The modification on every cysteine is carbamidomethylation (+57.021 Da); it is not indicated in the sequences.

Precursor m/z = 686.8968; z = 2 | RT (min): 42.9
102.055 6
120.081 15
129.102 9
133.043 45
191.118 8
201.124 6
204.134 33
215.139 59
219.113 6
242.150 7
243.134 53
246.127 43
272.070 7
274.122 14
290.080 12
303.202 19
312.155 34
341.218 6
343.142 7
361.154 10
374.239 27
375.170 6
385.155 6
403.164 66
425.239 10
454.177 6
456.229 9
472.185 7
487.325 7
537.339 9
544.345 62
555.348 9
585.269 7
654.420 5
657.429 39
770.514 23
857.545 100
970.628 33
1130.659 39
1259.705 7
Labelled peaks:
y9 857.545
b3 403.164
y6 544.345
a2 215.139
b2 243.134
imm C(cam) 133.043
int(CI-CO) 246.127
y7 657.429
y11 1130.659
y10 970.628
y2 204.134
y4 374.239
y8 770.514
y3 303.202
int(CI) 274.122
int(EC) 290.080
int(CIS) 361.154
y1-H2O 129.102
b5-H2O 585.269
y12 1259.705
int(CIS-H2O) 343.142
y5 487.325
int(GLA) 242.150
int(EC-H2O) 272.070
imm E 102.055
a3 375.170
int(IS) 201.124
b3-H2O 385.155
int(GLAV) 341.218
Rank 1: IECISLIGLAVGK (99%)
Formula: C61H109N15O18S; From protein: Importin-5 (IPO5, O00410); Species: Homo sapiens

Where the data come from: The sample originates from Homo sapiens. Sample conditions: run type: fraction series; strain: Hep3B; material: cells; health: hepatocellular carcinoma; method: Q Exactive, data-dependent LC-MS/MS; fraction: fraction 16. Precursors were fragmented using HCD.